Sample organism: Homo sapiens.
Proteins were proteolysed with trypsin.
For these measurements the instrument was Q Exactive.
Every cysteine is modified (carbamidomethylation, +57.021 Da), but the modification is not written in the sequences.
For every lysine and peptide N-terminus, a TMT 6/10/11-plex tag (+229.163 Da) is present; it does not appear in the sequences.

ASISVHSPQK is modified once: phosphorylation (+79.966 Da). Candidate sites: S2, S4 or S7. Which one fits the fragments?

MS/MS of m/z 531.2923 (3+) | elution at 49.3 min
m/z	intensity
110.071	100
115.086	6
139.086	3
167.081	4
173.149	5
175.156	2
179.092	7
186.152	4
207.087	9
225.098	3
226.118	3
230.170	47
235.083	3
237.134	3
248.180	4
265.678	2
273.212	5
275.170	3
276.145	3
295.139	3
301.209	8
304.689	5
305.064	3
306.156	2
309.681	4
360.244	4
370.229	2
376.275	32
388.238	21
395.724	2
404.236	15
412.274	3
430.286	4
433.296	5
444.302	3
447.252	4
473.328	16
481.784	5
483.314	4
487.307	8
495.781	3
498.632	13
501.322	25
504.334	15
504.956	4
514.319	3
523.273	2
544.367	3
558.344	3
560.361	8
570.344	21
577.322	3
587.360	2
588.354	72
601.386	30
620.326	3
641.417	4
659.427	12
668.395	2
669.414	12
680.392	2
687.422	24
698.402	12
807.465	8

Localization to S7 is in line with b(4) at 588.354 and b(5) at 687.422; localization to S4 is not. Compatible with b(3) at 501.322, b(4) at 588.354 and b(5) at 687.422: S7. Not compatible: S2. Site assignment: S7 (ASISVHS(+79.97)PQK).

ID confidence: 0.99
What each peak is: y(1) = 376.275, y(2) = 504.334, y(3) = 601.386, b(1) = 301.209, b(2) = 388.238, b(3) = 501.322, b(4) = 588.354, b(5) = 687.422, y(2)-NH3 = 487.307, y(5)-H3PO4 = 807.465, y(5)-H3PO4++ = 404.236, b(2)-H2O = 370.229, b(3)-H2O = 483.314, b(4)-H2O = 570.344, b(5)-H2O = 669.414, b(7)-H3PO4++ = 447.252, b(8)-H3PO4++ = 495.781, a(1) = 273.212, a(2) = 360.244, a(3) = 473.328, a(4) = 560.361, a(5) = 659.427, p-H3PO4+++ = 498.632, int. PQ = 226.118, int. VH = 237.134, int. HS(+79.97) = 305.064, imm H = 110.071, whole tag = 230.170